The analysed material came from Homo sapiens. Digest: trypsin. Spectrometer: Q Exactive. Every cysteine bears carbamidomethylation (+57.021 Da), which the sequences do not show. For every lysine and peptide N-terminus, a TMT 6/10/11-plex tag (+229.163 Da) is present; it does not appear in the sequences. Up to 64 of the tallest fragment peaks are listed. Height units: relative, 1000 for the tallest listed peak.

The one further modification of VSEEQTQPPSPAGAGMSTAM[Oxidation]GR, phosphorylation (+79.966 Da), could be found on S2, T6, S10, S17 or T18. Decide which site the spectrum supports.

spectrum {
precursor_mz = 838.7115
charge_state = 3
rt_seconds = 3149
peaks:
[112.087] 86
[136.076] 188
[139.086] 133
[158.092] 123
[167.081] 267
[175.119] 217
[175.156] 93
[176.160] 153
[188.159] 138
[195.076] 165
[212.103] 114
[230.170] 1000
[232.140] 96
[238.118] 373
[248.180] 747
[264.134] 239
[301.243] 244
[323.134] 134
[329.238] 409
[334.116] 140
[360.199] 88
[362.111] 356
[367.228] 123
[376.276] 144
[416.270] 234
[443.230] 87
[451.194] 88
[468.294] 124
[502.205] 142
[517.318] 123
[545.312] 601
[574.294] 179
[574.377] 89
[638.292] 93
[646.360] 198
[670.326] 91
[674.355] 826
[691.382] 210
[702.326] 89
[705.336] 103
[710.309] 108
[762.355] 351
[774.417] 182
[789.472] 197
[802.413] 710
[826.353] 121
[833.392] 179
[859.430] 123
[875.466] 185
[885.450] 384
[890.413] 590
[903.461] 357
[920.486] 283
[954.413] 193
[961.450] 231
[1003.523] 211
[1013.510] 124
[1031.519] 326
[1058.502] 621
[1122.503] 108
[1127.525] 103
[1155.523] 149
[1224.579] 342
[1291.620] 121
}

Answer: S10 (VSEEQTQPPS[Phospho]PAGAGMSTAM[Oxidation]GR). Fits S10, not T6: b6 at 903.461 and b7 at 1031.519. On the basis of y8 at 826.353, y10 at 954.413 and y12 at 1122.503, the site that fits is S10, not S17. What is seen for b3 at 545.312, b4 at 674.355 and b5 at 802.413 fits S10 and does not fit S2.

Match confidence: 90%
Competing matches: VSEEQTQPPS[Phospho]PAGAGM[Oxidation]STAMGR	10%
Assignments (top candidate):
| m/z | ion |
|---|---|
| 175.119 | y1 |
| 232.140 | y2 |
| 638.292 | y6 |
| 826.353 | y8 |
| 954.413 | y10 |
| 1122.503 | y12 |
| 329.238 | b1 |
| 416.270 | b2 |
| 545.312 | b3 |
| 674.355 | b4 |
| 802.413 | b5 |
| 903.461 | b6 |
| 1031.519 | b7 |
| 158.092 | y1-NH3 |
| 574.294 | y6-CH4SO |
| 705.336 | y7-CH4SO |
| 762.355 | y8-CH4SO |
| 833.392 | y9-CH4SO |
| 890.413 | y10-CH4SO |
| 961.450 | y11-CH4SO |
| 1058.502 | y12-CH4SO |
| 885.450 | b6-H2O |
| 1013.510 | b7-H2O |
| 301.243 | a1 |
| 517.318 | a3 |
| 646.360 | a4 |
| 774.417 | a5 |
| 875.466 | a6 |
| 1003.523 | a7 |
| 362.111 | int PPS[Phospho] |
| 112.087 | R-NH3 immonium |
| 230.170 | intact tag |